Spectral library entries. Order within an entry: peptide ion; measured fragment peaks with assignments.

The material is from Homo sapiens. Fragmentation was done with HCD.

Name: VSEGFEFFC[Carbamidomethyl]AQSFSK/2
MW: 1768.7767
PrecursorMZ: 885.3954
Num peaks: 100
129.102 180 y1-H2O
130.086 66 y1-NH3
133.043 38 C(cam) immonium
136.076 152
147.113 96 y1
159.113 148 a2
169.097 193 b2-H2O
175.108 69
175.120 32
177.102 112 internal-GF-CO
187.071 95 internal-EG
187.107 253 b2
189.087 70 internal-SE-CO
197.129 123
199.071 111 internal-SE-H2O
205.097 160 internal-GF
214.155 209
216.098 32 internal-QS
216.134 32 y2-H2O
217.082 177 internal-SE
221.128 74
226.118 102
234.145 267 y2
242.150 81
249.123 216 internal-FE-CO
256.093 61 internal-SEG-H2O
267.148 37
274.102 375 internal-SEG
277.118 260 internal-FE
288.134 97
289.154 37
298.140 200 b3-H2O
316.129 73 internal-EGF-H2O
334.139 204 internal-EGF
334.175 36
355.161 61 b4-H2O
360.133 87 internal-C[Carbamidomethyl]AQ
373.171 119 b4
375.165 33
381.212 208 y3
386.134 34
393.175 180
403.160 99
421.169 182 internal-SEGF
424.186 80 internal-FEF
445.173 92
463.184 72 internal-EGFE
468.246 526 y4
475.215 82
481.209 31 internal-GFEF
486.202 33
492.244 144 a5
502.231 65 b5-H2O
515.180 34
520.238 59 b5
522.225 75
525.264 91
532.201 129
545.287 100
550.214 145
571.323 136
578.291 67 y5-H2O
579.274 123 y5-NH3
591.269 35
592.247 79
596.306 243 y5
631.276 66 b6-H2O
654.266 31
667.342 438 y6
679.276 63
685.297 63
697.285 63
741.301 55
798.376 35
810.337 36 y7-NH3
827.369 799 y7
860.487 122
882.414 34
927.421 70
952.472 63
954.483 34
974.439 849 y8
988.480 59
988.978 87
1031.509 32
1049.520 406
1104.492 73 y9-NH3
1121.506 999 y9
1178.562 94
1232.535 126 y10-H2O
1250.549 751 y10
1291.649 80
1292.645 84
1298.615 35
1299.624 65
1397.616 159 y11
1421.725 71
1454.651 408 y12
1583.684 88 y13
1670.712 36 y14
Confidence in the match: 0.99

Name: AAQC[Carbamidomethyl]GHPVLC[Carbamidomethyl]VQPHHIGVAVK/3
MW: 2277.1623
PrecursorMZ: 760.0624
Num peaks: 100
173.128 410
175.119 72
197.128 60 internal-PV
199.108 68
201.124 266
207.125 51 internal-HP-CO
227.102 80
235.118 82 internal-HP
246.181 202 y2
251.152 51 internal-HI
271.141 78 b3
274.122 59 internal-LC[Carbamidomethyl]
288.168 50
310.211 70 internal-PVL
316.150 223
317.218 158 y3
335.104 168
355.117 97 internal-C[Carbamidomethyl]GH
417.246 65
430.758 75 y8^2+
473.307 233 y5
478.279 55
479.284 267 y9^2+
485.261 57 internal-PHHI
532.262 95
546.295 50
547.748 199 b10^2+
577.342 47
586.396 214 y6
593.768 100
597.256 454 a6
600.343 48
602.277 999
608.218 55 b6-NH3
625.249 597 b6
641.347 63
645.328 54
645.659 70
648.335 68
651.281 65
651.786 89
654.654 89
659.797 89
660.289 73
670.011 99
678.670 83
704.877 58
706.691 74
707.362 408
712.387 175
713.026 182
713.374 88
723.453 380 y7
729.405 62 y13^2+
736.716 198
754.393 215 precursor-NH3^3+
776.371 163
778.377 161 b14^2+
821.373 148 b8
827.469 601 y15^2+
827.968 907 y15^2+ isotope
832.911 66
846.899 191 b15^2+
847.403 262 b15^2+ isotope
860.517 162 y8
863.414 213
864.402 83
890.422 59
896.492 94
903.941 89
924.502 218 y17^2+
925.011 294 y17^2+ isotope
931.952 219 b17^2+
934.455 178 b9
957.565 893 y9
967.492 74
977.461 438
981.489 215 b18^2+
981.978 212
1003.479 153
1004.507 251 y18^2+
1017.003 455 b19^2+
1052.510 68
1066.530 195 b20^2+
1068.587 188 y10-NH3
1076.500 73
1085.614 64 y10
1094.492 205 b10
1106.500 95
1107.486 70
1121.462 61
1181.619 86
1182.656 59
1183.642 163
1193.562 249 b11
1194.545 86
1203.549 585
1318.565 206
1321.622 395 b12
1344.732 94 y12
Confidence in the match: 0.99

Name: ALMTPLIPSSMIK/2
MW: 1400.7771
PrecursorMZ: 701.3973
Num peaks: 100
101.071 62
102.055 26
104.053 390 M immonium
110.072 53
120.081 120
127.087 83
129.066 50
129.102 100 y1-H2O
130.086 51 y1-NH3
136.076 157
147.112 95 y1
157.133 497 a2
160.079 50
167.081 27
169.097 28
169.133 56
175.119 94
183.149 171 internal-PL-CO
185.128 549 b2
185.164 102
197.128 48
198.086 26
199.107 25 internal-TP
199.180 48 internal-LI-CO
201.123 45
205.100 133 internal-MT-CO
211.144 295 internal-PL
211.179 46
213.159 114
214.118 28
215.084 54 internal-MT-H2O
217.135 28 internal-LM-CO
223.143 115
227.174 26 internal-LI
228.134 25
233.095 305 internal-MT
239.175 65
240.098 26
241.153 50
242.149 53
245.131 24 internal-LM
246.155 52
254.113 45 internal-PSS-H2O
258.108 25
260.196 50 y2
268.165 52
271.147 211
272.123 23 internal-PSS
286.176 63
312.191 77 internal-TPL
316.168 163 b3
324.227 124 internal-PLI
327.202 130
328.168 23 internal-LMT-H2O
336.228 23
346.180 26 internal-LMT
372.194 61
374.174 21
385.151 28
391.237 23 y3
399.206 47 b4-H2O
403.162 101 internal-PSSM
407.264 28
417.217 167 b4
425.273 58 internal-TPLI
467.288 48
478.268 24 y4
488.257 55
493.291 181 y9^2+
516.248 108 internal-PSSMI
538.305 24
543.812 28 y10^2+
565.299 26 y5
589.327 53
600.331 95 y11-H2O^2+
662.353 999 y6
664.351 57
680.404 38
692.392 54 precursor-H2O^2+
693.366 87
705.388 72
717.384 63
722.414 52
723.405 58
726.376 47
731.406 26
775.436 202 y7
820.458 64
833.460 22
839.465 22
845.444 144
888.524 88 y8
934.524 58
944.508 51
977.527 47
985.573 860 y9
1029.584 45
1086.619 136 y10
1217.658 40 y11
1218.627 25
Confidence in the match: 0.99

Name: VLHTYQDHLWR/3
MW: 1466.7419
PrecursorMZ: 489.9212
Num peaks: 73
110.072 999 H immonium
113.035 29
120.081 248
129.103 214
130.086 33
132.081 35
136.076 692 Y immonium
141.066 36
141.101 39
145.713 29
145.737 28
147.113 150
166.061 197
170.060 64
175.119 294 y1
181.060 29
181.098 34
183.149 241
185.165 431 a2
194.352 33
198.087 38
211.144 165
213.159 72 b2
223.156 54 internal-LH-CO
235.119 181
237.124 76
239.114 206 internal-HT
250.153 246
251.150 68 internal-LH
282.180 286
294.177 39
299.656 50
306.173 63 y4^2+
350.218 67 b3
353.254 76
361.198 165 y2
384.710 184
407.528 43
413.199 330
418.713 40 y6-H2O^2+
419.149 62
419.202 720 y6-NH3^2+
441.217 102
456.898 126 y10^3+
458.236 49
461.244 148
474.282 184 y3
479.264 72
499.300 567
509.246 48 y7^2+
539.317 61
551.267 50
559.773 290 y8^2+
580.289 46
598.306 385
611.340 173 y4
619.299 210 y9-H2O^2+
626.291 46
628.303 139 y9^2+
628.800 163 y9^2+ isotope
645.299 32
662.364 53
697.371 189
702.381 46
715.436 42
726.369 66 y5
744.367 68
768.414 309
825.426 74
854.418 62 y6
881.434 37
1017.477 53 y7
1118.535 143 y8
Confidence in the match: 0.99